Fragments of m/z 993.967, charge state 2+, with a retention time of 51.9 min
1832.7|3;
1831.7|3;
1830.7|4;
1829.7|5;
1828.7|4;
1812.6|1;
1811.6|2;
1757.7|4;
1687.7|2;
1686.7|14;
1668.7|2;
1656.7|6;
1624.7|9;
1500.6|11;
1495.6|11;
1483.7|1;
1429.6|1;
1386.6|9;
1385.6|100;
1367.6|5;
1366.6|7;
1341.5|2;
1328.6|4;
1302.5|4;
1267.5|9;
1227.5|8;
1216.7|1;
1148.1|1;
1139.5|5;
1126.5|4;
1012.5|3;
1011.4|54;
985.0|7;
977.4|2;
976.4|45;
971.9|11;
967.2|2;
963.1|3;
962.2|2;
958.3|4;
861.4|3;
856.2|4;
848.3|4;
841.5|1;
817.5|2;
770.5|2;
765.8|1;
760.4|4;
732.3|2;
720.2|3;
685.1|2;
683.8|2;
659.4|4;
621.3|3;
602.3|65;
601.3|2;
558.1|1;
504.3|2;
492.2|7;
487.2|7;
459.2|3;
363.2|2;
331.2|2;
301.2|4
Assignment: (+229.16)-AWDGTTDYQVEETSR
Confidence in the match: confident
Close rivals: none close
PTMs: a TMT 6/10/11-plex tag on the N-terminus
Elemental formula: C82[13C]4H128N21[15N]O32
Calculated monoisotopic mass: 1985.9170 Da
Intensity explained: 82%
Bond coverage: 12 of 14
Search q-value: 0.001
Protein match: 17S U2 SnRNP complex component HTATSF1 (HTATSF1, O43719)
Species: Homo sapiens
Measured neutral mass: 1985.919 Da
Specificity: one end was not made by the enzyme
Peak identities: y3 = 363.2 | y4 = 492.2 | y5 = 621.3 | y6 = 720.2 | y7 = 848.3 | y8 = 1011.4 | y9 = 1126.5 | y10 = 1227.5 | y11 = 1328.6 | y12 = 1385.6 | y13 = 1500.6 | y14 = 1686.7 | b1 = 301.2 | b2 = 487.2 | b3 = 602.3 | b4 = 659.4 | b5 = 760.4 | b6 = 861.4 | b7 = 976.4 | b8 = 1139.5 | b9 = 1267.5 | b10 = 1366.6 | b11 = 1495.6 | b12 = 1624.7 | y14-H2O = 1668.7 | b7-H2O = 958.3 | a2 = 459.2 | precursor-H2O++ = 985.0 | b7 iso1 = 977.4 | y8 iso1 = 1012.5 | y12 iso1 = 1386.6 | y14 iso1 = 1687.7

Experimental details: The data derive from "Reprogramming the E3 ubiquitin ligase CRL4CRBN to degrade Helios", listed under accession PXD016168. Sample source (organism): Homo sapiens. Digestion of the proteins employed trypsin. Acquisition details: instrument Orbitrap Fusion Lumos, fragmentation CID. Fragment m/z values are accurate only to about 0.5.